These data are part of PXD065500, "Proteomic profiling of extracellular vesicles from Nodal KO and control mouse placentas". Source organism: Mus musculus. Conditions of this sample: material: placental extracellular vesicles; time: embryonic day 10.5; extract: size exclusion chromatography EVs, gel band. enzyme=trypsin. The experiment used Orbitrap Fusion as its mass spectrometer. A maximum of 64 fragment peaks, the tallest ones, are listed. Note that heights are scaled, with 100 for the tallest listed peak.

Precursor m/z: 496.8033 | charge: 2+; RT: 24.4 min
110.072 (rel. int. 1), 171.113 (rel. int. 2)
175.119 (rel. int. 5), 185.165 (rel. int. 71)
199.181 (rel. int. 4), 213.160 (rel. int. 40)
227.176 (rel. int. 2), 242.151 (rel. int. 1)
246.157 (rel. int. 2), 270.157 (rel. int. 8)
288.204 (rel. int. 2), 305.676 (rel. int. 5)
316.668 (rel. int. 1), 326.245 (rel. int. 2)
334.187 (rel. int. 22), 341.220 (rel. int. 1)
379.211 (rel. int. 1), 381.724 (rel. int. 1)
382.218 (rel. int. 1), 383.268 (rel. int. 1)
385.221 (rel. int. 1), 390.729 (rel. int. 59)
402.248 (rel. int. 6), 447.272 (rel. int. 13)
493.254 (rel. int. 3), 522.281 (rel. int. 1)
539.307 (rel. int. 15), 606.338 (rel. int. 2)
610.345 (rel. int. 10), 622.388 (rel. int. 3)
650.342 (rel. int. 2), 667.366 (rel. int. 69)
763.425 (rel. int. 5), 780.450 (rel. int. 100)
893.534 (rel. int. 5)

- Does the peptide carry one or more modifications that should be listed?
  Negative.

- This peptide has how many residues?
  It contains 9 residues.

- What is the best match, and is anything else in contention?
  VILGAHNIR (very strong)

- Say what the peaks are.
  110.072 = imm H | 171.113 = internal LG | 175.119 = y1 | 185.165 = a2 | 199.181 = internal IL-CO | 213.160 = b2 | 227.176 = internal IL | 242.151 = internal LGA | 270.157 = y4++ | 288.204 = y2 | 305.676 = y5++ | 326.245 = b3 | 334.187 = y6++ | 379.211 = internal LGAH | 382.218 = y7-NH3++ | 383.268 = b4 | 385.221 = y3-NH3 | 390.729 = y7++ | 402.248 = y3 | 447.272 = y8++ | 522.281 = y4-NH3 | 539.307 = y4 | 610.345 = y5 | 650.342 = y6-NH3 | 667.366 = y6 | 763.425 = y7-NH3 | 780.450 = y7 | 893.534 = y8

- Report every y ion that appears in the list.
  y1, y2, y3, y4, y5, y6, y7 and y8.

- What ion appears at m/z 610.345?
  m/z 610.345: y5, the last 5 residues (AHNIR), charge 1+.

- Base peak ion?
  The identity of the m/z 780.450 peak is y7: the last 7 residues (LGAHNIR), charge 1+.

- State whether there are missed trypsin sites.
  None were missed.